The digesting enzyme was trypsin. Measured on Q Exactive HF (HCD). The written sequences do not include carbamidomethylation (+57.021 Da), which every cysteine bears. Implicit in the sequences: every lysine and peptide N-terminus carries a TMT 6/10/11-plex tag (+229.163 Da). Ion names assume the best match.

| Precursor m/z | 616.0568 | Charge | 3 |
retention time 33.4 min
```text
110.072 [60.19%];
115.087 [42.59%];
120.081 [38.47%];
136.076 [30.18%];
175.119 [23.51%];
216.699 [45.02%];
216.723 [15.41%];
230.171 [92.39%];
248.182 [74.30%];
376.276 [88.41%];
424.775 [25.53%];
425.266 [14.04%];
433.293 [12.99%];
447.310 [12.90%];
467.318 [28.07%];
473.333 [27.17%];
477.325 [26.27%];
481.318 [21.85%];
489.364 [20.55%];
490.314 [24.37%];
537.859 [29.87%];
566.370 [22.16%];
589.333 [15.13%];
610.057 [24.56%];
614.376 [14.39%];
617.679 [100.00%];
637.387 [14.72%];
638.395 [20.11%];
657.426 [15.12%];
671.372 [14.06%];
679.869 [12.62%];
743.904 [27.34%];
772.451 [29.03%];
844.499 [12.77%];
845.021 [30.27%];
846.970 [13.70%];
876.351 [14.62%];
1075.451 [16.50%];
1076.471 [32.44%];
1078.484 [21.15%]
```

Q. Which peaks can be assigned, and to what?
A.
110.072,imm. H
120.081,imm. F
230.171,whole tag
376.276,y1
424.775,b3^2
477.325,y2
481.318,b4^2
537.859,b5^2
566.370,b6^2
610.057,precursor-H2O^3
772.451,y5

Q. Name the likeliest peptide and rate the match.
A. KFNILGTHTK
Chance of being right: 99%